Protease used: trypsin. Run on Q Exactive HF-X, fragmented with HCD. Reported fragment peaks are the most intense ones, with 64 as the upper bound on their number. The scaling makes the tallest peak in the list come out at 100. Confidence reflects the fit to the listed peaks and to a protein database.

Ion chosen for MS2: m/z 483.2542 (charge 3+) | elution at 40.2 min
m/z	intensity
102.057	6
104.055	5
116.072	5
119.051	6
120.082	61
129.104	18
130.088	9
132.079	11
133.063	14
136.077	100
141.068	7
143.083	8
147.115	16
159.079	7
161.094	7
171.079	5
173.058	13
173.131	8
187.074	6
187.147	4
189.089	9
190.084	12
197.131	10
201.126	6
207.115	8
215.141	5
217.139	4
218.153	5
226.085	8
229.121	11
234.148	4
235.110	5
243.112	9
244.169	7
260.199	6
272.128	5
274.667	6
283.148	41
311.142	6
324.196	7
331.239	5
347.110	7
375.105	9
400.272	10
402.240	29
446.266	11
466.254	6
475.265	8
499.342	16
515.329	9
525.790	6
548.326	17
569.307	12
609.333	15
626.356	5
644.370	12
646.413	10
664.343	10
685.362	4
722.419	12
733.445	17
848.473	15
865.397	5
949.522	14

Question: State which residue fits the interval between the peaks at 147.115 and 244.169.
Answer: A residue mass of 97.053, that of proline (P), matches the observed gap of 97.054.

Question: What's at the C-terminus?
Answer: Lysine [K].

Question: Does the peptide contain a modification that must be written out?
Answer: No, there is none to report.

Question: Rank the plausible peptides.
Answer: YFSTTDSFVRPK
Conf.: very high, 99%

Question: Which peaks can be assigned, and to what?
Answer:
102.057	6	unassigned
104.055	5	unassigned
116.072	5	unassigned
119.051	6	unassigned
120.082	61	imm(F)
129.104	18	y(1)-H2O+
130.088	9	y(1)-NH3+
132.079	11	unassigned
133.063	14	unassigned
136.077	100	imm(Y)
141.068	7	unassigned
143.083	8	unassigned
147.115	16	y(1)+
159.079	7	unassigned
161.094	7	internal-ST-CO
171.079	5	internal-ST-H2O
173.058	13	unassigned
173.131	8	unassigned
187.074	6	unassigned
187.147	4	unassigned
189.089	9	internal-ST
190.084	12	unassigned
197.131	10	unassigned
201.126	6	unassigned
207.115	8	internal-FS-CO
215.141	5	unassigned
217.139	4	unassigned
218.153	5	unassigned
226.085	8	unassigned
229.121	11	unassigned
234.148	4	unassigned
235.110	5	internal-FS
243.112	9	unassigned
244.169	7	y(2)+
260.199	6	unassigned
272.128	5	unassigned
274.667	6	unassigned
283.148	41	a(2)+
311.142	6	b(2)+
324.196	7	unassigned
331.239	5	unassigned
347.110	7	unassigned
375.105	9	unassigned
400.272	10	y(3)+
402.240	29	unassigned
446.266	11	unassigned
466.254	6	y(8)-H2O++
475.265	8	y(8)++
499.342	16	y(4)+
515.329	9	unassigned
525.790	6	y(9)++
548.326	17	unassigned
569.307	12	y(10)++
609.333	15	unassigned
626.356	5	unassigned
644.370	12	unassigned
646.413	10	y(5)+
664.343	10	unassigned
685.362	4	unassigned
722.419	12	unassigned
733.445	17	y(6)+
848.473	15	y(7)+
865.397	5	unassigned
949.522	14	y(8)+
Probably mixed in: NQLYDLAK [z=2] - y(2)+ 218.153, b(2)+ 243.112, y(3)+ 331.239, y(4)+ 446.266, y(5)+ 609.333, y(6)+ 722.419